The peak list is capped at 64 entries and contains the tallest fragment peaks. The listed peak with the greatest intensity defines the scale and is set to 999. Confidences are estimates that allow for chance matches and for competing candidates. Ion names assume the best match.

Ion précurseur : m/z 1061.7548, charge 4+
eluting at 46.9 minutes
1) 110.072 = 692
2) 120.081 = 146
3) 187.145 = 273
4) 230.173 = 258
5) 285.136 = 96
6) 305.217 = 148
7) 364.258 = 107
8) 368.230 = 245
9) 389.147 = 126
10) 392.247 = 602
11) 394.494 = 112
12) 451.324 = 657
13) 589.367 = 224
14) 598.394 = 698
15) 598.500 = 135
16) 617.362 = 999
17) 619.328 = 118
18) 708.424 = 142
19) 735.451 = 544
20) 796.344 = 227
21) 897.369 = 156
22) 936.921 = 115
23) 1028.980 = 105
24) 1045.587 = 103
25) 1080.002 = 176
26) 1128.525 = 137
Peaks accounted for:
| m/z | ion |
|---|---|
| 451.324 | y1 |
| 598.394 | y2 |
| 735.451 | y3 |
| 368.230 | y3^2 |
| 619.328 | y7^2 |
| 392.247 | b1 |
| 617.362 | b3 |
| 1128.525 | b17^2 |
| 364.258 | a1 |
| 589.367 | a3 |
| 285.136 | int. HF |
| 110.072 | immonium H |
| 120.081 | immonium F |
| 305.217 | tag ion |
Top hit: (+304.21)-SPQPPVEEEDEHFDDTVVC(+57.02)LDTYNC(+57.02)DLHFK(+304.21)
Est. probability: 60%
Alternative assignments: none in contention
Measured neutral mass: 4242.990 Da

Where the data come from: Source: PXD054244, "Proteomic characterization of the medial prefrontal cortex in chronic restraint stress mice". This sample is of Mus musculus origin. Experimental condition: material: medial prefrontal cortex. The protein sample was treated with trypsin for digestion. Instrument = Orbitrap Fusion Lumos.